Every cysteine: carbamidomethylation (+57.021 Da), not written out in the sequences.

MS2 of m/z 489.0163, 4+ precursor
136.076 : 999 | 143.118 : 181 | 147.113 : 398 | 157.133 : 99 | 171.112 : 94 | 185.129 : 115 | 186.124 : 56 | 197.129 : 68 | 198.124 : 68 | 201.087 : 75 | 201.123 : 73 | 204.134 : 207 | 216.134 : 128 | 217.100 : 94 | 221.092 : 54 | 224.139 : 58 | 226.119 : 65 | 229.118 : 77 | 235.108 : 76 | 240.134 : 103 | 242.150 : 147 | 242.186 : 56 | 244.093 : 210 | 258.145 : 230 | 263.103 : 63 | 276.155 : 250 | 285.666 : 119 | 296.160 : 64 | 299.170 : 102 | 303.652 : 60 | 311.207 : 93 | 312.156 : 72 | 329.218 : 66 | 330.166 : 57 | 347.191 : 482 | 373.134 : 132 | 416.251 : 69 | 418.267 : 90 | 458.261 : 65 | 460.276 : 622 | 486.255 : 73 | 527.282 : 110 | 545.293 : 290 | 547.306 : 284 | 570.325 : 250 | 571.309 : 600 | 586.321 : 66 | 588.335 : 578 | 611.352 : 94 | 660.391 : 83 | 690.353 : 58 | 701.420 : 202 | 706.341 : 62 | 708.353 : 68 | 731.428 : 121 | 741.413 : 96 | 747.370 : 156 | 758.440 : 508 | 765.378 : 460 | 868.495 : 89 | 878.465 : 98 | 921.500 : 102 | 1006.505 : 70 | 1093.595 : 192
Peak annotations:
- y1, 147.113
- y2, 204.134
- y4, 418.267
- y5, 547.306
- y6, 660.391
- y7, 731.428
- y8, 868.495
- y10, 1093.595
- y11(2+), 611.352
- b2, 263.103
- y2-18, 186.124
- y4-17(2+), 201.123
- a2, 235.108
Suggested sequence: FDQEVIKPQHAIETIGK
Conf.: firm, 99%
PTMs: none | Chemical formula: C88H141N23O27 | Calculated monoisotopic mass: 1952.0367 Da | Explained intensity: 17% | Bonds covered: 10 of 16 | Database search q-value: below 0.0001 | Organism: Streptococcus mutans | Observed mass: 1952.036 Da
Probably co-isolated: SKLSEYGLQLAEK [z=3] - b2 216.134, y2 276.155, b3 329.218, y3 347.191, b4 416.251, y4 460.276, b5 545.293, y5 588.335, y6 701.420, b6 708.353, y7 758.440, b7 765.378, b8 878.465, y8 921.500

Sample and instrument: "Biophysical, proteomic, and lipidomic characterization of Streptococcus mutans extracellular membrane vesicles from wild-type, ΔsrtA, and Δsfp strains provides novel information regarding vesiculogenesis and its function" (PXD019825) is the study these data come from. The origin of the sample is Streptococcus mutans serotype C. Recorded for this sample: material: cytoplasmic membrane; medium: Terleckyj defined medium; genotype: srtA deletion. Proteins were digested with trypsin. The measurements were made on Q Exactive HF.